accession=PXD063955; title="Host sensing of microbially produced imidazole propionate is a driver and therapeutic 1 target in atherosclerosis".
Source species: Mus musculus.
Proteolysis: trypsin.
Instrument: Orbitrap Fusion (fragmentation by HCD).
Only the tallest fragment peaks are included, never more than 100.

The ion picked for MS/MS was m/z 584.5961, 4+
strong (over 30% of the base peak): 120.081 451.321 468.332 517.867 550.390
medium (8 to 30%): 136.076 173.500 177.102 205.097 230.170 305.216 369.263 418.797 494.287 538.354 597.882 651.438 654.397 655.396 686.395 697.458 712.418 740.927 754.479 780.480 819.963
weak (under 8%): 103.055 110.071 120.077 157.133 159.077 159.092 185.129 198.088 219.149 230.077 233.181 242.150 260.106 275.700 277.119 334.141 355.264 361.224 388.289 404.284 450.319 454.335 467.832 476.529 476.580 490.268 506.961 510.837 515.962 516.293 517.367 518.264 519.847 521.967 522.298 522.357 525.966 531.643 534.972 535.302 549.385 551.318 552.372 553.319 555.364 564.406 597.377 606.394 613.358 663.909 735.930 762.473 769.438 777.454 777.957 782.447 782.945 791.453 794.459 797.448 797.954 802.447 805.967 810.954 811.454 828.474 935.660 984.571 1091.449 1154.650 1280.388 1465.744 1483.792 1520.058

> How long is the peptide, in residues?
13 amino acid residues.

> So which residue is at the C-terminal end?
Lysine, i.e. K.

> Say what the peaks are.
- 451.321: y1 +K[TMTpro]
- 550.390: y2 +V
- 275.700: y2^2+
- 697.458: y3 +F
- 754.479: y4 +G
- 369.263: b1^2+ +[TMTpro]-K[TMTpro]
- 418.797: b2^2+ +V
- 935.660: b3 +V
- 468.332: b3^2+
- 517.867: b4^2+ +V
- 597.882: b5^2+ +C[Carbamidomethyl]
- 655.396: b6^2+ +D
- 712.418: b7^2+ +N
- 740.927: b8^2+ +G
- 791.453: b9^2+ +T
- 819.963: b10^2+ +G
- 782.447: b9-H2O^2+
- 782.945: b9-NH3^2+
- 810.954: b10-H2O^2+
- 811.454: b10-NH3^2+
- 159.077: int GT
- 177.102: int GF-CO
- 205.097: int GF
- 230.077: int DN
- 260.106: int VC[Carbamidomethyl]
- 120.081: immonium F
- 305.216: whole tag

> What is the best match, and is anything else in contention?
#1 [TMTpro]-K[TMTpro]VVVC[Carbamidomethyl]DNGTGFVK[TMTpro], 99%

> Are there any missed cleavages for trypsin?
1, on the C-terminal side of K1.

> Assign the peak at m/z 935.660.
Ion b3 is the peak at m/z 935.660: the first 3 residues (KVV), charge 1+.

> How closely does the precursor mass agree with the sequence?
Calculated m/z: 584.5961; error: +0.1 ppm.

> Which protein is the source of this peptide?
Actin-related protein 2 (Actr2, P61161), residues 7 to 19; number of other genes with the same peptide: 1.